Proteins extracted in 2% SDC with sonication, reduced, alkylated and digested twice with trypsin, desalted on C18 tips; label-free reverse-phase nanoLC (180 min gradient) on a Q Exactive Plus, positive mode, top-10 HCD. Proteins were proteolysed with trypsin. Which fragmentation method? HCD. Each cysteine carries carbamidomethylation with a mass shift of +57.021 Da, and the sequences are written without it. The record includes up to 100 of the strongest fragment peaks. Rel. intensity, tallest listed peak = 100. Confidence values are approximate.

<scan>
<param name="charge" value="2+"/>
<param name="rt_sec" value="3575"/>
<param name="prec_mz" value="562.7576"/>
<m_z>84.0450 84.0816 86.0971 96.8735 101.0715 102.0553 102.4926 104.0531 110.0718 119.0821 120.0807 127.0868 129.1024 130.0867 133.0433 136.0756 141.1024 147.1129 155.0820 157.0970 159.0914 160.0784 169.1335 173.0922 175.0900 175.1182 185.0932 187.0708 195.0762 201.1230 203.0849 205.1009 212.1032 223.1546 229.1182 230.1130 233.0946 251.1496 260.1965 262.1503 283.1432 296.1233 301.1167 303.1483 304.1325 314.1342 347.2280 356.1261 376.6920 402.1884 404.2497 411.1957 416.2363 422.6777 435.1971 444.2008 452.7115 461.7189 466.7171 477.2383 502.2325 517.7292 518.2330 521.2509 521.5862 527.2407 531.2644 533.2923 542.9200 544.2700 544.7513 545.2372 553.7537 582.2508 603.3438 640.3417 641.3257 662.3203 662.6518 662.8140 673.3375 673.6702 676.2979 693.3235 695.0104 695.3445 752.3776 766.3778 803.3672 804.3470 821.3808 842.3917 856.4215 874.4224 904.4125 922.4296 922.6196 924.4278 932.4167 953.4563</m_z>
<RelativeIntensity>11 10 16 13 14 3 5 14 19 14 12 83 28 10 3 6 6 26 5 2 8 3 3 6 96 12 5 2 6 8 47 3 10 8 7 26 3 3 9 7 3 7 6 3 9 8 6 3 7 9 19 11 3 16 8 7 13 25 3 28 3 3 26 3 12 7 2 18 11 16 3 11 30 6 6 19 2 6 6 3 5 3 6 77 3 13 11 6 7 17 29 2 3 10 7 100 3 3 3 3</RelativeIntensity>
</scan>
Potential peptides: {"AMTQCEGSLK": 0.99}
Formula: C44H77N13O17S2
Calculated monoisotopic mass: 1123.5002 Da
Precursor mass error: +0.4 ppm
Intensity explained: 58%
Order taken from the database: none
Ion assignments: {"147.11": "y1", "260.20": "y2", "347.23": "y3", "404.25": "y4", "533.29": "y5", "693.32": "y6", "821.38": "y7", "411.20": "y7 2+", "922.43": "y8", "461.72": "y8 2+", "527.24": "y9 2+", "203.08": "b2", "304.13": "b3", "129.10": "y1-H2O", "130.09": "y1-NH3", "676.30": "y6-NH3", "803.37": "y7-H2O", "402.19": "y7-H2O 2+", "904.41": "y8-H2O", "452.71": "y8-H2O 2+", "518.23": "y9-H2O 2+", "175.09": "a2", "553.75": "p-H2O 2+", "187.07": "internal-EG", "201.12": "internal-SL", "205.10": "internal-MT-CO", "212.10": "internal-TQ-H2O", "230.11": "internal-TQ", "233.09": "internal-MT", "84.05": "immonium E-H2O", "84.08": "immonium K-NH3", "86.10": "immonium L/I", "101.07": "immonium Q", "102.06": "immonium E", "104.05": "immonium M", "133.04": "immonium C(cam)"}